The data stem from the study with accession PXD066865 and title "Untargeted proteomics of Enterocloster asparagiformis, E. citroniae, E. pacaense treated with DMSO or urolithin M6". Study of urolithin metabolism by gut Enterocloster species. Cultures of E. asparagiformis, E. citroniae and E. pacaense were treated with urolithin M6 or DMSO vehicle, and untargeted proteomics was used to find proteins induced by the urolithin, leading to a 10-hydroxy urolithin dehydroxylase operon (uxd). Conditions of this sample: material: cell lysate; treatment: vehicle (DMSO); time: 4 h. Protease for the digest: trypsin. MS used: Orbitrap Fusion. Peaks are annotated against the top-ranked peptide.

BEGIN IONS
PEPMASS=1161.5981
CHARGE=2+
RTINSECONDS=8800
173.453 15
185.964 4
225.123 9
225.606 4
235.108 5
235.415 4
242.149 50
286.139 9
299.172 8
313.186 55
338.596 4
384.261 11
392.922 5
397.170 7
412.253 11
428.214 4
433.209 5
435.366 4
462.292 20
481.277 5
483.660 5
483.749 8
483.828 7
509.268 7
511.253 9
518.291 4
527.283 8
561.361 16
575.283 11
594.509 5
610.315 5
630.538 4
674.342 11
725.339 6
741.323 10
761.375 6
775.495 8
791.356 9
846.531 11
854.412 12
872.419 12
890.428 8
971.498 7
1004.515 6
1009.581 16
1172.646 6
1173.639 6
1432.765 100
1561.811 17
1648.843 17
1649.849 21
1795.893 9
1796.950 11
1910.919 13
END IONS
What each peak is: 462.29 -> y4, 561.36 -> y5, 775.50 -> y7, 846.53 -> y8, 1009.58 -> y9, 1172.65 -> y10, 1432.77 -> y12, 1561.81 -> y13, 1648.84 -> y14, 1795.89 -> y15, 1910.92 -> y16, 242.15 -> b2, 313.19 -> b3, 412.25 -> b4, 527.28 -> b5, 674.34 -> b6, 761.38 -> b7, 890.43 -> b8, 225.12 -> b2-NH3, 509.27 -> b5-H2O, 872.42 -> b8-H2O, 384.26 -> a4, 235.11 -> int(FS), 286.14 -> int(AVD), 299.17 -> int(QAV), 433.21 -> int(AVDF), 1649.85 -> y14 isotope
Call: LQAVDFSEPYYYATIVTLTK
ID confidence: confident
Could also be: none found
Modifications: none
Mass error: -0.6 ppm
Backbone bonds with an ion: 13 of 19
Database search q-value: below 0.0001
From protein: ABC transporter, substrate-binding protein, family 3 (CLOSTASPAR_01650, C0CXC9)
Position in protein: 156-175
Taxon: [Clostridium] asparagiforme
Measured neutral mass: 2321.182 Da